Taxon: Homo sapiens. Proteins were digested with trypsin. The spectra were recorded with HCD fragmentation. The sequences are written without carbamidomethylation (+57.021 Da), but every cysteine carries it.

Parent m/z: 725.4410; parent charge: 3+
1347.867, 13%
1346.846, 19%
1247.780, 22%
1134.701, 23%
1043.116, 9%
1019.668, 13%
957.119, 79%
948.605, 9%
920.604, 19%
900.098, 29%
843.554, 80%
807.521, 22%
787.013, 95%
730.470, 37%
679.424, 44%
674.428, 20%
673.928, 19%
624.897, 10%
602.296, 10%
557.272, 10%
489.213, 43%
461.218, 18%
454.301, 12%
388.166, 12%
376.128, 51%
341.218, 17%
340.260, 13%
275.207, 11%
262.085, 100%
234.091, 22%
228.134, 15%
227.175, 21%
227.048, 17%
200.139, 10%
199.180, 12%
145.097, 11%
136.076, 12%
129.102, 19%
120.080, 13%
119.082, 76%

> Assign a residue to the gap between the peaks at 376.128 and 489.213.
Between the peaks lies a gap of 113.085, matching leucine or isoleucine (L/I), for which the residue mass is 113.084.

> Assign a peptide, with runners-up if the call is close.
TCNLILIVLDVLKPLGHKK
ID confidence: 0.99

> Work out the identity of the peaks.
129.10 y1-H2O+ | 199.18 internal-LI-CO | 200.14 internal-NL-CO | 227.18 internal-LI | 228.13 internal-NL | 234.09 a2+ | 262.09 b2+ | 275.21 y2+ | 340.26 internal-LIL | 341.22 internal-NLI | 376.13 b3+ | 388.17 internal-CNL | 454.30 internal-NLIL | 461.22 a4+ | 489.21 b4+ | 602.30 b5+ | 673.93 y12++ | 674.43 y12++ isotope | 679.42 y6+ | 730.47 y13++ | 787.01 y14++ | 807.52 y7+ | 843.55 y15++ | 900.10 y16++ | 920.60 y8+ | 948.61 y17-NH3++ | 957.12 y17++ | 1019.67 y9+ | 1134.70 y10+ | 1247.78 y11+ | 1346.85 y12+